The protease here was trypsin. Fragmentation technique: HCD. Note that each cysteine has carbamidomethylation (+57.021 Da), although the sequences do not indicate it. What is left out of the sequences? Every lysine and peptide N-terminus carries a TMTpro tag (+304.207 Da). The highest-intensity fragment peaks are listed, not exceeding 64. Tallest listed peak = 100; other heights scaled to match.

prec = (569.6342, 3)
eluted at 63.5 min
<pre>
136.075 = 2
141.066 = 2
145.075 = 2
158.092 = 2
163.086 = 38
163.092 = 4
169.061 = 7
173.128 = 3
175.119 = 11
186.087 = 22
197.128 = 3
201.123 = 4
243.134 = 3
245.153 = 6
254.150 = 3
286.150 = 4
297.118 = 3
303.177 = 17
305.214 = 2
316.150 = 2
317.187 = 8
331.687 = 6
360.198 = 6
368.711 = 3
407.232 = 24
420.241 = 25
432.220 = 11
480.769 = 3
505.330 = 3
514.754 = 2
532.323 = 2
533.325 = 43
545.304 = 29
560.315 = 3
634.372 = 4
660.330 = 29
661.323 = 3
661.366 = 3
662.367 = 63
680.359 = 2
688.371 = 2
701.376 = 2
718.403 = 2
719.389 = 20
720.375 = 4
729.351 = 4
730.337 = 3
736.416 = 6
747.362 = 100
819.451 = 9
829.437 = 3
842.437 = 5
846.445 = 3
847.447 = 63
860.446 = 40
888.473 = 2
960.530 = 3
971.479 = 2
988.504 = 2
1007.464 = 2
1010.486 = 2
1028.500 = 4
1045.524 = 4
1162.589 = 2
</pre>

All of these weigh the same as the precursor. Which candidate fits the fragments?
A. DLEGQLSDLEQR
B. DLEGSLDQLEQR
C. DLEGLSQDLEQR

Answer: A

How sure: near certain, 99%
Peaks accounted for: y_1-NH3+ at 158.09, internal-LS-CO at 173.13, y_1+ at 175.12, internal-GQ at 186.09, internal-LS at 201.12, internal-LE at 243.13, y_2-NH3+ at 286.15, y_2+ at 303.18, whole tag at 305.21, internal-LSD at 316.15, b_1+ at 420.24, y_3+ at 432.22, a_2+ at 505.33, y_9-NH3++ at 514.75, b_2+ at 533.33, y_4+ at 545.30, a_3+ at 634.37, y_5+ at 660.33, b_3+ at 662.37, b_4-H2O+ at 701.38, b_4+ at 719.39, y_6-H2O+ at 729.35, y_6-NH3+ at 730.34, y_6+ at 747.36, a_5+ at 819.45, b_5-H2O+ at 829.44, y_7-H2O+ at 842.44, b_5+ at 847.45, y_7+ at 860.45, b_6+ at 960.53, y_8-NH3+ at 971.48, y_8+ at 988.50, y_9-NH3+ at 1028.50, y_9+ at 1045.52, b_8+ at 1162.59